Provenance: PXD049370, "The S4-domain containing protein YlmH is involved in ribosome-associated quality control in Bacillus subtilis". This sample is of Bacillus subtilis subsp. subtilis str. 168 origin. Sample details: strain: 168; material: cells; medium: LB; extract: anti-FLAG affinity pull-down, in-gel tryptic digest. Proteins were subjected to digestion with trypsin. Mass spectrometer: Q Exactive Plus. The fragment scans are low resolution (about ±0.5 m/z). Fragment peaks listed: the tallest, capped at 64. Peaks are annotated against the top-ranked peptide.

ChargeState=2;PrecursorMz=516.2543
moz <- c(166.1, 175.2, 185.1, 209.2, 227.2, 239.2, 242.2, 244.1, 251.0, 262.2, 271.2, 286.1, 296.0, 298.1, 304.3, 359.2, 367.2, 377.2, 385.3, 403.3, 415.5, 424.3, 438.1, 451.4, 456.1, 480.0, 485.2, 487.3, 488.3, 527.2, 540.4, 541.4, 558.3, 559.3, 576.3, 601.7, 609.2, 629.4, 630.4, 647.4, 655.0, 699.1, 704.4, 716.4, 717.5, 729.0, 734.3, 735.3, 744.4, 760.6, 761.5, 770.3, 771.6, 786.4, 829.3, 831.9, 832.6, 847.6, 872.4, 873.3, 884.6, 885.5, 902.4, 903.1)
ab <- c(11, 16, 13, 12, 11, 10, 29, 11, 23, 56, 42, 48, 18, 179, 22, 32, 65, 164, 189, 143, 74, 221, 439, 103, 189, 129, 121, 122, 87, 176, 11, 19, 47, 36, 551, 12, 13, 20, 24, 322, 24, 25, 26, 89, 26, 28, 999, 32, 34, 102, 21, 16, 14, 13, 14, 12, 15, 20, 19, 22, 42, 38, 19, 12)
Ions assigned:
262.2	y2
298.1	b3
359.2	y3-H2O
367.2	b4-H2O
377.2	y3
385.3	b4
424.3	y8(2+)
487.3	y4-H2O
527.2	b6
558.3	y5-H2O
576.3	y5
629.4	y6-H2O
630.4	y6-NH3
647.4	y6
716.4	y7-H2O
717.5	y7-H2O 13C
734.3	y7
735.3	y7 13C
Proposed peptide: (fo)-GVISAAQDDK - fairly high
Precursor error: +0.9 ppm; Matched intensity: 61%; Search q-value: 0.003; Source protein: Ribosomal large subunit pseudouridine synthase B (rluB, P35159); Position in protein: 70-79; Taxon: Bacillus subtilis; Measured neutral mass: 1030.494 Da; Stretches of unproven order: G1-V2, D9-K10